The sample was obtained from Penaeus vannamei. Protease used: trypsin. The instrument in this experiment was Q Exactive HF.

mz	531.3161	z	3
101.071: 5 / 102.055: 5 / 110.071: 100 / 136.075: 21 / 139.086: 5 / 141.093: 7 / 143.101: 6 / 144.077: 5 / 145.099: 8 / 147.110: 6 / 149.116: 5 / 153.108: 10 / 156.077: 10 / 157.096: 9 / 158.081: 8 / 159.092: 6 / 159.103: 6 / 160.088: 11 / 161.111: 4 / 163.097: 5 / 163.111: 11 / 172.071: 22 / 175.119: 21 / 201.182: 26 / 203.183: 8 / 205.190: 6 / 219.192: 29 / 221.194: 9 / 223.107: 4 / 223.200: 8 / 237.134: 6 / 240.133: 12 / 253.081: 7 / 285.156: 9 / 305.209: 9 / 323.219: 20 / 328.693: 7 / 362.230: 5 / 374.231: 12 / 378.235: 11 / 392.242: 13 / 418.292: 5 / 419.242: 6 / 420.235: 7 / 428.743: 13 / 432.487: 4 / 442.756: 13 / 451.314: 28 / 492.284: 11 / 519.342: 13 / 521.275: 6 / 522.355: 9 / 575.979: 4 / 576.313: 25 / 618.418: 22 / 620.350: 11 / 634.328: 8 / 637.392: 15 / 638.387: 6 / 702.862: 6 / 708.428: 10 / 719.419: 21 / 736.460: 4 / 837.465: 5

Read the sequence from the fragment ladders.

The precursor's neutral mass is 1590.926 Da, given m/z 531.3161 and charge 3+.

Take water plus a proton (19.018) as the start and read the y series from the C-terminus:
y1 451.314: +432.296 = K(+304.21)
y2 522.355: +71.041 = A
y3 708.428: +186.073 = W
y4 837.465: +129.037 = E
Going from the last y ion to the whole peptide (MH+): 754.47 = a gap, left open

b series, N-terminal residue first, counted from a proton (1.007):
b2 519.342: +518.335 = a gap that may be L/I + T, after taking off the terminal +304.21 (this step gives no order)
b3 618.418: +99.076 = V

From b 618.418, y 837.465 and the neutral mass: 137.06 = H

So far the sequence reads [gap 518.335]VHEWAK(+304.21), with masses in place of the unread parts.

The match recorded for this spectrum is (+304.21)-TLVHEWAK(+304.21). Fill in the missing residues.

518.335 Da is (+304.21)-TL, whose residues add up to 518.337.
Peptide mass: 1590.934 Da (calculated).

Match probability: 85%
Other candidates: (+304.21)-DTVVHVWK(+304.21), probability 10%
Fragment ions, assuming the first: 110.071 imm(H), 451.314 y1, 618.418 b3, 519.342 b2, 442.756 b5++, 378.235 b4++, 708.428 y3, 305.209 tag ion, 522.355 y2, 159.092 imm(W), 419.242 y4++, 837.465 y4, 102.055 imm(E)